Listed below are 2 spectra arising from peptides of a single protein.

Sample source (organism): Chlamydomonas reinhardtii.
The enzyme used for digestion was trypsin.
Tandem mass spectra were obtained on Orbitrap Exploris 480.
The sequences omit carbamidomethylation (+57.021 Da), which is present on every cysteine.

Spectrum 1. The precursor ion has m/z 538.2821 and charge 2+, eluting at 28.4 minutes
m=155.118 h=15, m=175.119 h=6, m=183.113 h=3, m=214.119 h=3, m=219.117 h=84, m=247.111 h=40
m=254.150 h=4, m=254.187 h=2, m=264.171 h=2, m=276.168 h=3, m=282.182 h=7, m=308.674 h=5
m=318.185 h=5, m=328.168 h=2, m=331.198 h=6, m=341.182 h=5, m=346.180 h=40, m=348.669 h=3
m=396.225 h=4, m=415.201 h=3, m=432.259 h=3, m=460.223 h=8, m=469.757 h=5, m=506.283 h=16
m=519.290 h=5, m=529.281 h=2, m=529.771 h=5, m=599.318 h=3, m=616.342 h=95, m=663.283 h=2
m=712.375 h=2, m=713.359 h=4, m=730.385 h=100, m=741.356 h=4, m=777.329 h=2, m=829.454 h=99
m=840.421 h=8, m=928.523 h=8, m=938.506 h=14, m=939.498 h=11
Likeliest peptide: M[Oxidation]VVNPSGVTR - very high, 99%
What each peak is:
mz,ion
175.119,y1
183.113,b2-64
214.119,internal-VN
219.117,a2
247.111,b2
276.168,y2
282.182,b3-64
308.674,y6(2+)
318.185,a3
328.168,b3-18
341.182,internal-PSGV
346.180,b3
396.225,b4-64
432.259,y4
460.223,b4
506.283,precursor-64(2+)
519.290,y5
529.281,precursor-18(2+)
529.771,precursor-17(2+)
599.318,y6-17
616.342,y6
712.375,y7-18
713.359,y7-17
730.385,y7
829.454,y8
928.523,y9

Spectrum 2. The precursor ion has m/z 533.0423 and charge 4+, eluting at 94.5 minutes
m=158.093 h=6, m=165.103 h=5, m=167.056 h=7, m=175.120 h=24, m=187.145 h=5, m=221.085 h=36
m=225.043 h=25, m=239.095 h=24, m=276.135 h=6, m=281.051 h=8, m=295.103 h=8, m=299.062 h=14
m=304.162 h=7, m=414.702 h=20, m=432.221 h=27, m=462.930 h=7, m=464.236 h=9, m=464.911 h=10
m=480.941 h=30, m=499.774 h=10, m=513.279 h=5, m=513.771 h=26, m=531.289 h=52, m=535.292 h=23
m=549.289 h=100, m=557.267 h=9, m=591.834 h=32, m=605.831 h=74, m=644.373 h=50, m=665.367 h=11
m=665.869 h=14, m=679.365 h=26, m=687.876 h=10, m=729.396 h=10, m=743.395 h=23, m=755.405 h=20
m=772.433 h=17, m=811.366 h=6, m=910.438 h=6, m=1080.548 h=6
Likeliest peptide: ARDVDRDVVAIFQLVQER - very high, 99%
What each peak is:
mz,ion
158.093,y1-17
175.120,y1
276.135,internal-FQ
304.162,y2
414.702,b7(2+)
432.221,y3
464.236,b8(2+)
513.279,y4-18
513.771,b9(2+)
531.289,y4
549.289,b10(2+)
557.267,b5
605.831,b11(2+)
644.373,y5
679.365,b12(2+)
743.395,b13(2+)
755.405,y6-17
772.433,y6
811.366,b7-17
910.438,b8-17
1080.548,b10-17

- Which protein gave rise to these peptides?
  Ferroxidase-like protein (FOX1, Q8LL91).

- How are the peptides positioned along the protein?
  ARDVDRDVVAIFQLVQER (277-294), MVVNPSGVTR (796-805).

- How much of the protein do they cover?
  28 of 1142 residues; coverage 2%.